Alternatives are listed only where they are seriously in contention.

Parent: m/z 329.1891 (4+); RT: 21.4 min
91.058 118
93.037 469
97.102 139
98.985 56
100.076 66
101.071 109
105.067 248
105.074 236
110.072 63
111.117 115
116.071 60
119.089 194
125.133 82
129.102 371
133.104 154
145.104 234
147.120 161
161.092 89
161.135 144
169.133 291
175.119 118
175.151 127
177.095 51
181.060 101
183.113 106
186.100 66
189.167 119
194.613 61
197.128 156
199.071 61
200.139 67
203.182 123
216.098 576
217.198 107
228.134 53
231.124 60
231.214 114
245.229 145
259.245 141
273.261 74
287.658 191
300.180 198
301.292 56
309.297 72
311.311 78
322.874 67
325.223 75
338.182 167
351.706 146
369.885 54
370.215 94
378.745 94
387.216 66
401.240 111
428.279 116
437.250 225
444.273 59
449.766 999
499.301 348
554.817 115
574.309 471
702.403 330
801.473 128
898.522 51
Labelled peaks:
101.071 → Imm-Q
110.072 → Imm-H
161.092 → a2
175.119 → y1
287.658 → y4^2+
300.180 → y7^3+
325.223 → internal PVK
338.182 → y2
351.706 → y5^2+
401.240 → y6^2+
437.250 → y3
449.766 → y7^2+
499.301 → y8^2+
554.817 → y9-NH3^2+
574.309 → y4
702.403 → y5
801.473 → y6
898.522 → y7
Best hit: TSQVPVKHVYR
Probability: 99%
Next best: none found
PTMs: none
Elemental formula: C59H96N18O16
Precursor error: +1.6 ppm
Backbone bonds with an ion: 8 of 10
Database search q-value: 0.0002
Taxon: Homo sapiens
Precursor neutral mass: 1312.727 Da
Order not shown by the fragments: T1-Q3

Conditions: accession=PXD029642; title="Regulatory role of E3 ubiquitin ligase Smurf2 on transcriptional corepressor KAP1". organism=Homo sapiens. Experimental condition: strain: HEK293T; material: cells; genotype: FLAG-KAP1 overexpression. Proteolysis was carried out with trypsin. Which instrument and fragmentation? Q Exactive and HCD.